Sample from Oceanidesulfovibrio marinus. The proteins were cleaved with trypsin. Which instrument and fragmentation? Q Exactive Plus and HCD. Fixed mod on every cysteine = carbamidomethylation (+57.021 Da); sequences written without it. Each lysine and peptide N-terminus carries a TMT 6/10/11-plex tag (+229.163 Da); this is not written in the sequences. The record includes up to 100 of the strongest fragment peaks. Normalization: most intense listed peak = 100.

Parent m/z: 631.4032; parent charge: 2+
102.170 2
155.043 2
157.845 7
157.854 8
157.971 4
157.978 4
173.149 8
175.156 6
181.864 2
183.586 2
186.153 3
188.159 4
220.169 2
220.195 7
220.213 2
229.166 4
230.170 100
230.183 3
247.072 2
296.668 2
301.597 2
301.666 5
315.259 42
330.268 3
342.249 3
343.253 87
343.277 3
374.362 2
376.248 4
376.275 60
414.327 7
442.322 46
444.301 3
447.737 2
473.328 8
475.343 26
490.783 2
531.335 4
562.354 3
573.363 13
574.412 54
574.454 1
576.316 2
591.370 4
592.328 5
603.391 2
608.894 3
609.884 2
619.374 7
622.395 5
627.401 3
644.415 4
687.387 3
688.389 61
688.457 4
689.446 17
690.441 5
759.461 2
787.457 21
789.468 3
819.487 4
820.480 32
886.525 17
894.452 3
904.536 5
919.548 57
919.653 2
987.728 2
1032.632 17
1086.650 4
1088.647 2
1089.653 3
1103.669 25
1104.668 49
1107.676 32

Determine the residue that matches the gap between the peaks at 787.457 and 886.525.
A residue mass of 99.068, that of valine (V), matches the observed gap of 99.068.

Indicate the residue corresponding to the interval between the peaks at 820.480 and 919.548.
The peaks are 99.068 apart, matching valine (V) with residue mass 99.068.

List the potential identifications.
IVMDVVK, 99%

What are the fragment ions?
230.170 whole tag, 343.253 b1, 688.389 b4, 376.275 y1, 919.548 y6, 574.412 y3, 442.322 b2, 315.259 a1, 820.480 y5, 475.343 y2, 787.457 b5, 886.525 b6, 573.363 b3, 414.327 a2, 622.395 p-H2O++, 759.461 a5

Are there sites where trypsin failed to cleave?
No site was missed.

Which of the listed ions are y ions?
y1, y2, y3, y5 and y6.